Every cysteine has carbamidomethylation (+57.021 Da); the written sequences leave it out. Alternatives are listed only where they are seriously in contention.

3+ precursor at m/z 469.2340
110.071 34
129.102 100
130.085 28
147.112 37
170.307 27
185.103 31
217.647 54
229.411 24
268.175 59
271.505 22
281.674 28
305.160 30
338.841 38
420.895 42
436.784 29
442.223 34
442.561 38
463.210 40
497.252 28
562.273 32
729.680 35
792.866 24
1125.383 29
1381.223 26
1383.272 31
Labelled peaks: 129.10 y1-H2O; 130.09 y1-NH3; 147.11 y1; 268.18 b2-NH3; 305.16 b5-NH3²⁺; 463.21 y4; 562.27 y5
Possible peptides:
  KRPPM(ox)AM(ox)VNSDK [90%]
Molecular formula: C57H100N18O19S2; Theoretical neutral mass: 1404.6854 Da; Mass error: -3.7 ppm; Cleavages seen: 3 of 11; Source protein: Isocitrate dehydrogenase [NADP] (idh, A0A0K2G8E9); Location: 326-337; Species: Nitrospira moscoviensis; Observed mass: 1404.680 Da; Order not fixed by the main ion series: K1-M7, N9-D11

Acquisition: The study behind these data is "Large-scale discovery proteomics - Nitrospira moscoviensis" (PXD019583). The sample originates from Nitrospira moscoviensis. Sample conditions: run type: fraction series; strain: M-1; genome: NZ_CP011801.1; material: cells; medium: NOB mineral salts medium with nitrite; setting: membrane bioreactor, steady state; extract: soluble protein fraction, high pH reversed-phase fractionated; fraction: high pH fraction 6. Enzyme used for proteolysis: trypsin. The instrument in this experiment was Q Exactive.